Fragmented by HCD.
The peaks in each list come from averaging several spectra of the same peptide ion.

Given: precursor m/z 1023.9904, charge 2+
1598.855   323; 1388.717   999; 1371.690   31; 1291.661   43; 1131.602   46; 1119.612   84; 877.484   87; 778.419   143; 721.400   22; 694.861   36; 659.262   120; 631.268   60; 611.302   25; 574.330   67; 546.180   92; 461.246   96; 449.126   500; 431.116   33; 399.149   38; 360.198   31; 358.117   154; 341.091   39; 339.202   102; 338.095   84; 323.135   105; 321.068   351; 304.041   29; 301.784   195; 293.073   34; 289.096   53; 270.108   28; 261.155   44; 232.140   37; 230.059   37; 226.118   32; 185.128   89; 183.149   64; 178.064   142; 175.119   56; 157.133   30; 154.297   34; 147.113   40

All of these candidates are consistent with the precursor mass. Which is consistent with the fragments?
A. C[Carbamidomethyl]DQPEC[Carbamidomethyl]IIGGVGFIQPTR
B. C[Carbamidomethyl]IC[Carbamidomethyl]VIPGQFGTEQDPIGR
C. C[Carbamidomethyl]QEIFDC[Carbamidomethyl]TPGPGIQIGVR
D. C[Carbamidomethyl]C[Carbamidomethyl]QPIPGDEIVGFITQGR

D, namely C[Carbamidomethyl]C[Carbamidomethyl]QPIPGDEIVGFITQGR. The number of matched b and y ions is 1 for A, 2 for B, 2 for C and 17 for D.

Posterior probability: 0.99
Assigned peaks:
m/z 1388.717: y13
m/z 449.126: b3
m/z 321.068: b2
m/z 1598.855: y15
m/z 778.419: y7
m/z 659.262: b5
m/z 339.202: internal-QPI
m/z 461.246: y4
m/z 546.180: b4
m/z 877.484: y8
m/z 1119.612: y10
m/z 574.330: y5
m/z 631.268: a5
m/z 175.119: y1
m/z 289.096: internal-C[Carbamidomethyl]Q
m/z 261.155: internal-FI
m/z 1291.661: y12
m/z 399.149: internal-PGDE
m/z 232.140: y2
m/z 694.861: y13²⁺
m/z 293.073: a2
m/z 431.116: b3-H2O
m/z 226.118: internal-QP
m/z 360.198: y3
m/z 1371.690: y13-NH3
m/z 270.108: internal-PGD
m/z 611.302: internal-PGDEIV
m/z 721.400: y6